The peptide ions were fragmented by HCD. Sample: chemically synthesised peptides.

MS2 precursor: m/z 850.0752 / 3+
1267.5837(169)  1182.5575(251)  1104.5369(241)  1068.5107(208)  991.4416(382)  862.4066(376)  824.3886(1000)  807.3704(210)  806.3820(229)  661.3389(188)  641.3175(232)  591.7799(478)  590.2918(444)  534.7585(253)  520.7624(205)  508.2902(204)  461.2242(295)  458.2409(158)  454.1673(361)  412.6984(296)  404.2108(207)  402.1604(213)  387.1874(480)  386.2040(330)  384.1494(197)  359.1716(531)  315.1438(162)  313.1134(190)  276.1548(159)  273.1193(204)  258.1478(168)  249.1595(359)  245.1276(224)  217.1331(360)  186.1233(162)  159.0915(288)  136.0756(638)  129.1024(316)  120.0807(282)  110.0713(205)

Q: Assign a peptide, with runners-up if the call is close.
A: KLEHSNDPFNVYIESNAWQEK, very high

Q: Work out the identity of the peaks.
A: 110.0713 = Imm-H | 120.0807 = Imm-F | 129.1024 = y(1)-H2O | 136.0756 = Imm-Y | 159.0915 = Imm-W | 217.1331 = int PF-CO | 245.1276 = int PF | 258.1478 = y(2)-H2O | 273.1193 = int SNA | 276.1548 = y(2) | 315.1438 = int WQ | 359.1716 = int PFN | 386.2040 = y(3)-H2O | 387.1874 = y(3)-NH3 | 402.1604 = int ESNA | 404.2108 = y(3) | 412.6984 = b(7)++ | 454.1673 = int HSND | 458.2409 = int PFNV | 461.2242 = b(8)++ | 508.2902 = b(4) | 534.7585 = b(9)++ | 590.2918 = y(4) | 591.7799 = b(10)++ | 641.3175 = b(11)++ | 661.3389 = y(5) | 806.3820 = b(7)-H2O | 807.3704 = b(7)-NH3 | 824.3886 = b(7) | 862.4066 = y(7) | 991.4416 = y(8) | 1068.5107 = b(9) | 1104.5369 = y(9) | 1182.5575 = b(10) | 1267.5837 = y(10)

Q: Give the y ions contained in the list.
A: y2, y3, y4, y5, y7, y8, y9 and y10.

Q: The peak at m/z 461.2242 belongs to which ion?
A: That peak, m/z 461.2242, is b(8)++: the first 8 residues (KLEHSNDP), charge 2+.

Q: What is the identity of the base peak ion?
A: Identity of m/z 824.3886: b(7) - the first 7 residues (KLEHSND), charge 1+.

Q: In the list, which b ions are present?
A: b4, b7, b8, b9, b10 and b11.